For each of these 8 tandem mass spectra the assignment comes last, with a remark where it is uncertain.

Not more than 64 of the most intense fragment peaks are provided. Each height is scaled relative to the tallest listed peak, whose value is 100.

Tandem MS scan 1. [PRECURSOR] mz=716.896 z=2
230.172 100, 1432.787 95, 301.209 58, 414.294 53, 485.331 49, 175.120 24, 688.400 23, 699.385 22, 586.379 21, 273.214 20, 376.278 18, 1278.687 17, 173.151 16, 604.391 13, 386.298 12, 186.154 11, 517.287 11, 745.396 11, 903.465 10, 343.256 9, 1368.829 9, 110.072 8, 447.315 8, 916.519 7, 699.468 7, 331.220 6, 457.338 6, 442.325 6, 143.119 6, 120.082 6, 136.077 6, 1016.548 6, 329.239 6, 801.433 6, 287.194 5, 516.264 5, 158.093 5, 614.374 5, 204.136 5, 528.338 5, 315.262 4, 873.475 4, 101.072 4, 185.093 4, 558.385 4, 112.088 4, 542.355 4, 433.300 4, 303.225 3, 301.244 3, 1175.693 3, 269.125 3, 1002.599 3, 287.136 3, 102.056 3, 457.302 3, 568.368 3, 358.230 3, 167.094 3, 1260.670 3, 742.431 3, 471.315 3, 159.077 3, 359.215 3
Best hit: [TMT6plex]-TADLDTGLIER
Confidence in the match: probable, 90%
Modified residues: a TMT 6/10/11-plex tag on the N-terminus
Molecular formula: C58[13C]4H106N15[15N]O22
Matched intensity: 39%
Stretches of unproven order: A2-D3, L4-D5, T6-G7, I9-E10
What each peak is:
230.172 100 (cleaved tag), 1432.787 95 (p), 301.209 58 (unknown), 414.294 53 (unknown), 485.331 49 (unknown), 175.120 24 (y1), 688.400 23 (y6), 699.385 22 (unknown), 586.379 21 (unknown), 273.214 20 (unknown), 376.278 18 (unknown), 1278.687 17 (unknown), 173.151 16 (unknown), 604.391 13 (unknown), 386.298 12 (unknown), 186.154 11 (unknown), 517.287 11 (b3), 745.396 11 (b5), 903.465 10 (b7), 343.256 9 (unknown), 1368.829 9 (unknown), 110.072 8 (unknown), 447.315 8 (unknown), 916.519 7 (y8), 699.468 7 (unknown), 331.220 6 (b1), 457.338 6 (unknown), 442.325 6 (unknown), 143.119 6 (unknown), 120.082 6 (unknown), 136.077 6 (unknown), 1016.548 6 (b8), 329.239 6 (unknown), 801.433 6 (unknown), 287.194 5 (unknown), 516.264 5 (unknown), 158.093 5 (y1-NH3), 614.374 5 (unknown), 204.136 5 (unknown), 528.338 5 (unknown), 315.262 4 (unknown), 873.475 4 (unknown), 101.072 4 (unknown), 185.093 4 (unknown), 558.385 4 (unknown), 112.088 4 (imm. R-NH3), 542.355 4 (unknown), 433.300 4 (unknown), 303.225 3 (a1), 301.244 3 (unknown), 1175.693 3 (unknown), 269.125 3 (unknown), 1002.599 3 (unknown), 287.136 3 (y2-NH3), 102.056 3 (imm. E), 457.302 3 (unknown), 568.368 3 (unknown), 358.230 3 (unknown), 167.094 3 (unknown), 1260.670 3 (unknown), 742.431 3 (unknown), 471.315 3 (unknown), 159.077 3 (unknown), 359.215 3 (unknown)

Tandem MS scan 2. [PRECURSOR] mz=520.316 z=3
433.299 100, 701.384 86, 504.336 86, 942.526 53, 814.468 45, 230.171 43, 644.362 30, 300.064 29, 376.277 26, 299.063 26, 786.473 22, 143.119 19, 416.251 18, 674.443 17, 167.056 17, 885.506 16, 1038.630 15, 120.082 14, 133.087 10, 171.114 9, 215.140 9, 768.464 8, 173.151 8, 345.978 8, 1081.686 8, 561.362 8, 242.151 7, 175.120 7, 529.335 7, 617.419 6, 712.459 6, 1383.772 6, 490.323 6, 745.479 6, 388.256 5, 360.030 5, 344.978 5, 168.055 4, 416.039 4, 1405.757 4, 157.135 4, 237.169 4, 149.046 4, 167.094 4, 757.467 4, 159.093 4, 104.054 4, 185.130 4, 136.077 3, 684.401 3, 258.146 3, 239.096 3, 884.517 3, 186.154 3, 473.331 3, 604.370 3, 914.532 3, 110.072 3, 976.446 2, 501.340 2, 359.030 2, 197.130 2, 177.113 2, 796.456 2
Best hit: [TMT6plex]-WIDGIAGLAGK[TMT6plex]
Confidence in the match: confident, 99%
Modified residues: a TMT 6/10/11-plex tag on the N-terminus and a TMT 6/10/11-plex tag on K11
Molecular formula: C67[13C]8H121N15[15N]2O18
Matched intensity: 70%
Stretches of unproven order: none
What each peak is:
433.299 100 (y2), 701.384 86 (b4), 504.336 86 (y3), 942.526 53 (b7), 814.468 45 (b5), 230.171 43 (cleaved tag), 644.362 30 (b3), 300.064 29 (unknown), 376.277 26 (y1), 299.063 26 (unknown), 786.473 22 (a5), 143.119 19 (int GI-CO), 416.251 18 (b1), 674.443 17 (y5), 167.056 17 (unknown), 885.506 16 (b6), 1038.630 15 (unknown), 120.082 14 (unknown), 133.087 10 (unknown), 171.114 9 (int GI), 215.140 9 (unknown), 768.464 8 (unknown), 173.151 8 (unknown), 345.978 8 (unknown), 1081.686 8 (unknown), 561.362 8 (unknown), 242.151 7 (int GIA), 175.120 7 (unknown), 529.335 7 (b2), 617.419 6 (y4), 712.459 6 (unknown), 1383.772 6 (unknown), 490.323 6 (unknown), 745.479 6 (y6), 388.256 5 (a1), 360.030 5 (unknown), 344.978 5 (unknown), 168.055 4 (unknown), 416.039 4 (unknown), 1405.757 4 (unknown), 157.135 4 (int IA-CO), 237.169 4 (unknown), 149.046 4 (unknown), 167.094 4 (unknown), 757.467 4 (unknown), 159.093 4 (imm. W), 104.054 4 (unknown), 185.130 4 (int IA), 136.077 3 (unknown), 684.401 3 (unknown), 258.146 3 (unknown), 239.096 3 (unknown), 884.517 3 (unknown), 186.154 3 (unknown), 473.331 3 (unknown), 604.370 3 (unknown), 914.532 3 (a7), 110.072 3 (unknown), 976.446 2 (unknown), 501.340 2 (a2), 359.030 2 (unknown), 197.130 2 (unknown), 177.113 2 (unknown), 796.456 2 (b5-H2O)

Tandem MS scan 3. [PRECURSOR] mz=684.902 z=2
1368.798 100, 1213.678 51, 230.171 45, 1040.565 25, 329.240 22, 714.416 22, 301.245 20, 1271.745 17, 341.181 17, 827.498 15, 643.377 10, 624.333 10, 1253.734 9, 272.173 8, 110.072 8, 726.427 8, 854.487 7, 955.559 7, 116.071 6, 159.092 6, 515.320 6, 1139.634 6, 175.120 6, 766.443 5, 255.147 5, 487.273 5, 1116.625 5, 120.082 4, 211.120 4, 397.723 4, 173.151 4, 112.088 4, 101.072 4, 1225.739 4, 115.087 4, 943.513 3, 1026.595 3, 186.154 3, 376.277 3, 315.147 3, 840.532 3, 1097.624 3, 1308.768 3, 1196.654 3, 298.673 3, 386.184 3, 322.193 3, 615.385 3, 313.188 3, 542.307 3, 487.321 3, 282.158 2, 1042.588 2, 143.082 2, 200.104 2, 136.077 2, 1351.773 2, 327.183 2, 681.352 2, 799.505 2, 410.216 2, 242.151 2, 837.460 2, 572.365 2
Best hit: [TMT6plex]-VWQAIQAARP
Confidence in the match: confident, 99%
Modified residues: a TMT 6/10/11-plex tag on the N-terminus
Molecular formula: C60[13C]4H102N17[15N]O15
Matched intensity: 64%
Stretches of unproven order: none
What each peak is:
1368.798 100 (p), 1213.678 51 (unknown), 230.171 45 (cleaved tag), 1040.565 25 (y9), 329.240 22 (b1), 714.416 22 (b4), 301.245 20 (a1), 1271.745 17 (unknown), 341.181 17 (unknown), 827.498 15 (b5), 643.377 10 (b3), 624.333 10 (unknown), 1253.734 9 (b9), 272.173 8 (y2), 110.072 8 (unknown), 726.427 8 (y7), 854.487 7 (y8), 955.559 7 (b6), 116.071 6 (y1), 159.092 6 (imm. W), 515.320 6 (b2), 1139.634 6 (unknown), 175.120 6 (unknown), 766.443 5 (unknown), 255.147 5 (y2-NH3), 487.273 5 (unknown), 1116.625 5 (unknown), 120.082 4 (unknown), 211.120 4 (unknown), 397.723 4 (unknown), 173.151 4 (unknown), 112.088 4 (imm. R-NH3), 101.072 4 (imm. Q), 1225.739 4 (a9), 115.087 4 (unknown), 943.513 3 (unknown), 1026.595 3 (b7), 186.154 3 (unknown), 376.277 3 (unknown), 315.147 3 (unknown), 840.532 3 (unknown), 1097.624 3 (b8), 1308.768 3 (unknown), 1196.654 3 (unknown), 298.673 3 (unknown), 386.184 3 (int WQA), 322.193 3 (unknown), 615.385 3 (a3), 313.188 3 (int QAI), 542.307 3 (y5), 487.321 3 (a2), 282.158 2 (unknown), 1042.588 2 (unknown), 143.082 2 (unknown), 200.104 2 (unknown), 136.077 2 (unknown), 1351.773 2 (unknown), 327.183 2 (unknown), 681.352 2 (unknown), 799.505 2 (a5), 410.216 2 (unknown), 242.151 2 (unknown), 837.460 2 (y8-NH3), 572.365 2 (unknown)

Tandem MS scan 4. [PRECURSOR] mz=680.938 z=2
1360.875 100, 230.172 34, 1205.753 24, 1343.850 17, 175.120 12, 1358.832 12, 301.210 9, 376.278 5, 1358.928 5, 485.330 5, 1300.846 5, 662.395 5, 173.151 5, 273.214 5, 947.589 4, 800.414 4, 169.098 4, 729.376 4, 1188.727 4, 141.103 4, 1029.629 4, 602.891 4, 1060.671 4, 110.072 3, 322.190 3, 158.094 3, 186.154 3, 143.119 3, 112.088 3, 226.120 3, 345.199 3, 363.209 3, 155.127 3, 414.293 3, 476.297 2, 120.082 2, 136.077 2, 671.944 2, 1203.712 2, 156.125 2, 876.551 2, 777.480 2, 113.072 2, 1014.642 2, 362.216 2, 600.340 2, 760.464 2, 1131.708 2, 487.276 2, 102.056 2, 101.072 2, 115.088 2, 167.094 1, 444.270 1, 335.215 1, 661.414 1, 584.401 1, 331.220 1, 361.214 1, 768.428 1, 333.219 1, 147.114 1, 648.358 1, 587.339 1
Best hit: [TMT6plex]-ALAVASSK[TMT6plex]R
Confidence in the match: likely, 80%
Other possibilities: [TMT6plex]-ALAVTGSK[TMT6plex]R, unlikely, 10%
What each peak is for the leading candidate:
1360.875 100 (p), 230.172 34 (cleaved tag), 1205.753 24 (unknown), 1343.850 17 (unknown), 175.120 12 (y1), 1358.832 12 (unknown), 301.210 9 (b1), 376.278 5 (unknown), 1358.928 5 (unknown), 485.330 5 (b3), 1300.846 5 (unknown), 662.395 5 (unknown), 173.151 5 (unknown), 273.214 5 (a1), 947.589 4 (y7), 800.414 4 (unknown), 169.098 4 (unknown), 729.376 4 (unknown), 1188.727 4 (unknown), 141.103 4 (unknown), 1029.629 4 (unknown), 602.891 4 (unknown), 1060.671 4 (y8), 110.072 3 (unknown), 322.190 3 (unknown), 158.094 3 (y1-NH3), 186.154 3 (unknown), 143.119 3 (unknown), 112.088 3 (imm. R-NH3), 226.120 3 (unknown), 345.199 3 (unknown), 363.209 3 (unknown), 155.127 3 (unknown), 414.293 3 (b2), 476.297 2 (unknown), 120.082 2 (unknown), 136.077 2 (unknown), 671.944 2 (p-H2O^2), 1203.712 2 (unknown), 156.125 2 (unknown), 876.551 2 (y6), 777.480 2 (y5), 113.072 2 (unknown), 1014.642 2 (unknown), 362.216 2 (unknown), 600.340 2 (unknown), 760.464 2 (y5-NH3), 1131.708 2 (unknown), 487.276 2 (unknown), 102.056 2 (unknown), 101.072 2 (unknown), 115.088 2 (unknown), 167.094 1 (unknown), 444.270 1 (unknown), 335.215 1 (unknown), 661.414 1 (unknown), 584.401 1 (b4), 331.220 1 (unknown), 361.214 1 (unknown), 768.428 1 (unknown), 333.219 1 (unknown), 147.114 1 (unknown), 648.358 1 (unknown), 587.339 1 (unknown)

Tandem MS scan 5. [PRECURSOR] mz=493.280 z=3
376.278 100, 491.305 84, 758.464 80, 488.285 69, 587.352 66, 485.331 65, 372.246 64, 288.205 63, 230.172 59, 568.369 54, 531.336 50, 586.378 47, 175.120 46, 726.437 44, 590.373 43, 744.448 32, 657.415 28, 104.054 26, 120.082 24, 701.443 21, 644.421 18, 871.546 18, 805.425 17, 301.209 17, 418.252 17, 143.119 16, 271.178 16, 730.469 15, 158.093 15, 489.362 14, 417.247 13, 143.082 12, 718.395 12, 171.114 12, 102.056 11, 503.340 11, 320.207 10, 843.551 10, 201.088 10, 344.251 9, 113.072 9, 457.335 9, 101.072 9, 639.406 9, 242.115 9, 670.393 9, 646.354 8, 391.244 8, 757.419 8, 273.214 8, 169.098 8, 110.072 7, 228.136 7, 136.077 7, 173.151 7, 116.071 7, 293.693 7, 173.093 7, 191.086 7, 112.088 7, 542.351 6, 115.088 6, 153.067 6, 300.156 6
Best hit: [TMT6plex]-AAITASM[Oxidation]VAELR
Confidence in the match: confident, 99%
Modified residues: a TMT 6/10/11-plex tag on the N-terminus and oxidation on M7
Molecular formula: C60[13C]4H113N16[15N]O20S
Matched intensity: 56%
Stretches of unproven order: none
What each peak is:
376.278 100 (unknown), 491.305 84 (unknown), 758.464 80 (unknown), 488.285 69 (y4), 587.352 66 (y5), 485.331 65 (b3), 372.246 64 (b2), 288.205 63 (y2), 230.172 59 (cleaved tag), 568.369 54 (b4-H2O), 531.336 50 (unknown), 586.378 47 (b4), 175.120 46 (y1), 726.437 44 (b6-H2O), 590.373 43 (unknown), 744.448 32 (b6), 657.415 28 (b5), 104.054 26 (imm. M), 120.082 24 (unknown), 701.443 21 (unknown), 644.421 18 (unknown), 871.546 18 (unknown), 805.425 17 (unknown), 301.209 17 (b1), 418.252 17 (unknown), 143.119 16 (int VA-CO), 271.178 16 (y2-NH3), 730.469 15 (unknown), 158.093 15 (y1-NH3), 489.362 14 (unknown), 417.247 13 (y3), 143.082 12 (unknown), 718.395 12 (unknown), 171.114 12 (int VA), 102.056 11 (imm. E), 503.340 11 (unknown), 320.207 10 (unknown), 843.551 10 (unknown), 201.088 10 (int AE), 344.251 9 (a2), 113.072 9 (unknown), 457.335 9 (a3), 101.072 9 (unknown), 639.406 9 (b5-H2O), 242.115 9 (unknown), 670.393 9 (y6-CH4SO), 646.354 8 (unknown), 391.244 8 (unknown), 757.419 8 (y7-CH4SO), 273.214 8 (a1), 169.098 8 (unknown), 110.072 7 (unknown), 228.136 7 (unknown), 136.077 7 (unknown), 173.151 7 (unknown), 116.071 7 (unknown), 293.693 7 (unknown), 173.093 7 (int TA), 191.086 7 (unknown), 112.088 7 (imm. R-NH3), 542.351 6 (unknown), 115.088 6 (unknown), 153.067 6 (unknown), 300.156 6 (int VAE)

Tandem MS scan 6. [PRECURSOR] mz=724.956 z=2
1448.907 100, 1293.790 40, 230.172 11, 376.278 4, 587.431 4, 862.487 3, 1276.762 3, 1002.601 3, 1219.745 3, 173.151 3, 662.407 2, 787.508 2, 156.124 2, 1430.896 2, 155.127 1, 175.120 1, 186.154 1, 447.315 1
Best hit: [TMT6plex]-K[TMT6plex]AESQAK[TMT6plex]
Confidence in the match: probable, 90%
Modified residues: a TMT 6/10/11-plex tag on the N-terminus, a TMT 6/10/11-plex tag on K1 and a TMT 6/10/11-plex tag on K7
Molecular formula: C55[13C]12H116N13[15N]3O18
Matched intensity: 70%
Stretches of unproven order: A2-E3, S4-Q5
What each peak is:
1448.907 100 (p), 1293.790 40 (unknown), 230.172 11 (cleaved tag), 376.278 4 (y1), 587.431 4 (b1), 862.487 3 (y6), 1276.762 3 (unknown), 1002.601 3 (b5), 1219.745 3 (unknown), 173.151 3 (unknown), 662.407 2 (y4), 787.508 2 (b3), 156.124 2 (unknown), 1430.896 2 (unknown), 155.127 1 (unknown), 175.120 1 (unknown), 186.154 1 (unknown), 447.315 1 (y2)

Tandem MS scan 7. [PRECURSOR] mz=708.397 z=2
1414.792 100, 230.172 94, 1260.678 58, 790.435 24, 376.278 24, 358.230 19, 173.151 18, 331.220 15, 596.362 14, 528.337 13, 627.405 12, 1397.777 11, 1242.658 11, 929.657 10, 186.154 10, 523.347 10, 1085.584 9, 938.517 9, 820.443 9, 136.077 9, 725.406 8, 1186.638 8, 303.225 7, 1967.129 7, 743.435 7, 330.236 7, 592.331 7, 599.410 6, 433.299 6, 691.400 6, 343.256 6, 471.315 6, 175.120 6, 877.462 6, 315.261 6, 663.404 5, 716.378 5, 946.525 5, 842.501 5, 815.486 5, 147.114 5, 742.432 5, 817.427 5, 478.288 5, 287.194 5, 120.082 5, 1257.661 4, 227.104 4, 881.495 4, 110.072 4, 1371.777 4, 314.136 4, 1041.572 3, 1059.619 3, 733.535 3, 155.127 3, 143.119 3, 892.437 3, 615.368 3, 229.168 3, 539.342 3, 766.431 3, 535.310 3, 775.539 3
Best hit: [TMT6plex]-TFGGVEGYK[TMT6plex]
Confidence in the match: confident, 99%
Modified residues: a TMT 6/10/11-plex tag on the N-terminus and a TMT 6/10/11-plex tag on K9
Molecular formula: C60[13C]8H104N12[15N]2O18
Matched intensity: 35%
Stretches of unproven order: none
What each peak is:
1414.792 100 (unknown), 230.172 94 (cleaved tag), 1260.678 58 (unknown), 790.435 24 (unknown), 376.278 24 (y1), 358.230 19 (unknown), 173.151 18 (unknown), 331.220 15 (b1), 596.362 14 (y3), 528.337 13 (unknown), 627.405 12 (unknown), 1397.777 11 (unknown), 1242.658 11 (unknown), 929.657 10 (unknown), 186.154 10 (unknown), 523.347 10 (unknown), 1085.584 9 (y8), 938.517 9 (y7), 820.443 9 (b6), 136.077 9 (imm. Y), 725.406 8 (y4), 1186.638 8 (unknown), 303.225 7 (a1), 1967.129 7 (unknown), 743.435 7 (unknown), 330.236 7 (unknown), 592.331 7 (b4), 599.410 6 (unknown), 433.299 6 (unknown), 691.400 6 (b5), 343.256 6 (unknown), 471.315 6 (unknown), 175.120 6 (unknown), 877.462 6 (b7), 315.261 6 (unknown), 663.404 5 (a5), 716.378 5 (unknown), 946.525 5 (unknown), 842.501 5 (unknown), 815.486 5 (unknown), 147.114 5 (unknown), 742.432 5 (unknown), 817.427 5 (unknown), 478.288 5 (b2), 287.194 5 (unknown), 120.082 5 (imm. F), 1257.661 4 (unknown), 227.104 4 (unknown), 881.495 4 (y6), 110.072 4 (unknown), 1371.777 4 (unknown), 314.136 4 (unknown), 1041.572 3 (unknown), 1059.619 3 (unknown), 733.535 3 (unknown), 155.127 3 (unknown), 143.119 3 (unknown), 892.437 3 (unknown), 615.368 3 (unknown), 229.168 3 (unknown), 539.342 3 (y2), 766.431 3 (unknown), 535.310 3 (b3), 775.539 3 (unknown)

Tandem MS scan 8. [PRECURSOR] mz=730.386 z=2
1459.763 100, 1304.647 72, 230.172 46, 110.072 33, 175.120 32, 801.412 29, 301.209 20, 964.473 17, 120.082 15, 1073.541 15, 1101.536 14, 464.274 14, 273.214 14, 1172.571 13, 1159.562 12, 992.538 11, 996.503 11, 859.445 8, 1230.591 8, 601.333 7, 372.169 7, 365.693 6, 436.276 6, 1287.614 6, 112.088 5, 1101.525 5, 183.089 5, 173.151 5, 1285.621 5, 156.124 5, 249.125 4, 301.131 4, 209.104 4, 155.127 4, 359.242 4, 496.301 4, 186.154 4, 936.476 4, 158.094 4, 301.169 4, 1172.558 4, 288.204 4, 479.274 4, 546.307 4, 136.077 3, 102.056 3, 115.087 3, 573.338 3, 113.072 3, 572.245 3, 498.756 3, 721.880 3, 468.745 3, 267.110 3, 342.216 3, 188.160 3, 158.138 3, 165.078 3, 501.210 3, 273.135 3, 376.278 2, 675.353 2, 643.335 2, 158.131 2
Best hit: [TMT6plex]-AYHEAYHALR
Confidence in the match: confident, 99%
Modified residues: a TMT 6/10/11-plex tag on the N-terminus
Molecular formula: C64[13C]4H99N18[15N]O17
Matched intensity: 71%
Stretches of unproven order: E4-A5
What each peak is:
1459.763 100 (p), 1304.647 72 (unknown), 230.172 46 (cleaved tag), 110.072 33 (imm. H), 175.120 32 (y1), 801.412 29 (b5), 301.209 20 (b1), 964.473 17 (b6), 120.082 15 (unknown), 1073.541 15 (a7), 1101.536 14 (b7), 464.274 14 (b2), 273.214 14 (a1), 1172.571 13 (b8), 1159.562 12 (y9), 992.538 11 (unknown), 996.503 11 (y8), 859.445 8 (y7), 1230.591 8 (unknown), 601.333 7 (b3), 372.169 7 (int AYH), 365.693 6 (unknown), 436.276 6 (a2), 1287.614 6 (unknown), 112.088 5 (imm. R-NH3), 1101.525 5 (unknown), 183.089 5 (unknown), 173.151 5 (unknown), 1285.621 5 (unknown), 156.124 5 (unknown), 249.125 4 (unknown), 301.131 4 (int YH), 209.104 4 (int HA), 155.127 4 (unknown), 359.242 4 (y3), 496.301 4 (y4), 186.154 4 (unknown), 936.476 4 (a6), 158.094 4 (y1-NH3), 301.169 4 (unknown), 1172.558 4 (unknown), 288.204 4 (y2), 479.274 4 (y4-NH3), 546.307 4 (unknown), 136.077 3 (imm. Y), 102.056 3 (imm. E), 115.087 3 (unknown), 573.338 3 (a3), 113.072 3 (unknown), 572.245 3 (unknown), 498.756 3 (y8^2), 721.880 3 (p-NH3^2), 468.745 3 (unknown), 267.110 3 (int HE), 342.216 3 (y3-NH3), 188.160 3 (unknown), 158.138 3 (unknown), 165.078 3 (unknown), 501.210 3 (int YHEA), 273.135 3 (int YH-CO), 376.278 2 (unknown), 675.353 2 (unknown), 643.335 2 (b9^2), 158.131 2 (unknown)

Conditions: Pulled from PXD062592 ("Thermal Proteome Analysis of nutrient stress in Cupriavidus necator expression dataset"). Sample source (organism): Cupriavidus necator H16. Proteolytic enzyme: trypsin. These spectra were measured on Q Exactive. The software merged each recognised isotope cluster into one peak at charge 1.